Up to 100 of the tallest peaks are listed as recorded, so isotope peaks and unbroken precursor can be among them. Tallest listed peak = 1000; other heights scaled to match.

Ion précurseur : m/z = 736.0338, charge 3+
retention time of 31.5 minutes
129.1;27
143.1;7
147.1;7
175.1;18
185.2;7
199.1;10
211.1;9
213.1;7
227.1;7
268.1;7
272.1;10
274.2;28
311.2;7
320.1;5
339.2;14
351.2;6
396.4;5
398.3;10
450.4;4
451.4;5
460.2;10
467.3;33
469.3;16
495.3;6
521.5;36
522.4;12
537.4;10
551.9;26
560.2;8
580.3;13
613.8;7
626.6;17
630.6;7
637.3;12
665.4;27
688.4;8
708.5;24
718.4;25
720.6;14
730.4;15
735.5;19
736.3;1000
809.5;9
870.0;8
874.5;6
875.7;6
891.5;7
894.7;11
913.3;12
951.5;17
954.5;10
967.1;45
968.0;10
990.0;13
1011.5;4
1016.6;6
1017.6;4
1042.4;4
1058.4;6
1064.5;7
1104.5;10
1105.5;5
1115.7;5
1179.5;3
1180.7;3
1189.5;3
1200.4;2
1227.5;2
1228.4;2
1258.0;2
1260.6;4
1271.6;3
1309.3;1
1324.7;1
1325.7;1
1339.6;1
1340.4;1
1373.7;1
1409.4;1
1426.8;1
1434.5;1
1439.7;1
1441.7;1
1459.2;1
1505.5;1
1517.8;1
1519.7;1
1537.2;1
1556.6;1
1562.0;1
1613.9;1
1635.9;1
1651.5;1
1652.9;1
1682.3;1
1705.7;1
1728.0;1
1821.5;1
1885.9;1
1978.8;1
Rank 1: ARAGGASSFLADRVEEEGEVR
Chance of being right: 0.90
Alternative assignments: none close
Formula: C91H148N30O34; Mass error: +1.0 ppm; Bond coverage: 9 of 20; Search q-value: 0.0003; Precursor neutral mass: 2205.080 Da
Fragment matches: 175.1 = y1; 274.2 = y2; 460.2 = y4; 718.4 = y6; 551.9 = y9++; 954.5 = y18++; 990.0 = y19++; 495.3 = b11++; 1104.5 = b12; 1260.6 = b13; 967.1 = b19++; 1016.6 = b20++; 1271.6 = y11-NH3; 211.1 = b2-NH3; 339.2 = b4-NH3; 467.3 = b6-NH3; 730.4 = p-H2O+++; 1105.5 = b12 iso1

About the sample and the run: Cleaved with trypsin. Fragmentation: HCD; instrument: Orbitrap Fusion. Fragment tolerance: 0.5 m/z.